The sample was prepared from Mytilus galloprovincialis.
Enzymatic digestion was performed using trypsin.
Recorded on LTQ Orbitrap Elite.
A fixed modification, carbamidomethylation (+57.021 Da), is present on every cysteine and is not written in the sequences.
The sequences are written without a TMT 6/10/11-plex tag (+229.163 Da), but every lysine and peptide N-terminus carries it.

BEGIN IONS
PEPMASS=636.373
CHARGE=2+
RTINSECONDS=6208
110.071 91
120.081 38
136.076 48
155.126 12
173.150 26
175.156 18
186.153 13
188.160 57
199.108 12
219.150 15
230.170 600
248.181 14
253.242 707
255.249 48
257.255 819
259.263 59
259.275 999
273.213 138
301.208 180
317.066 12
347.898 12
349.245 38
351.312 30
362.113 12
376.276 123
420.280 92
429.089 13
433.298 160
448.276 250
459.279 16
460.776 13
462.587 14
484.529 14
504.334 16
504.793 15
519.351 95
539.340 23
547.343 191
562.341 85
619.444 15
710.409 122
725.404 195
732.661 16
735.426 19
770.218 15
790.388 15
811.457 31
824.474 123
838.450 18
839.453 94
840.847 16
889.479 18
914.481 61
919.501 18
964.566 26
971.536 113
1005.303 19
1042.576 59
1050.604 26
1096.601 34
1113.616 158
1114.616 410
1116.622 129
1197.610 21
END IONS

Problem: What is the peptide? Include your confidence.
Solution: {"AFVYEGK": 0.99}

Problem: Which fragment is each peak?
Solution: cleaved tag (230.170) | b2 (448.276) | y4 (725.404) | b3 (547.343) | b1 (301.208) | y2 (433.298) | a1 (273.213) | y1 (376.276) | y5 (824.474) | b4 (710.409) | y6 (971.536) | a3 (519.351) | b5 (839.453) | a2 (420.280) | y3 (562.341) | imm. Y (136.076) | imm. F (120.081) | a5 (811.457)

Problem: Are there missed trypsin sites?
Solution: There are none.

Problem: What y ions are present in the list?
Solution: y1, y2, y3, y4, y5 and y6.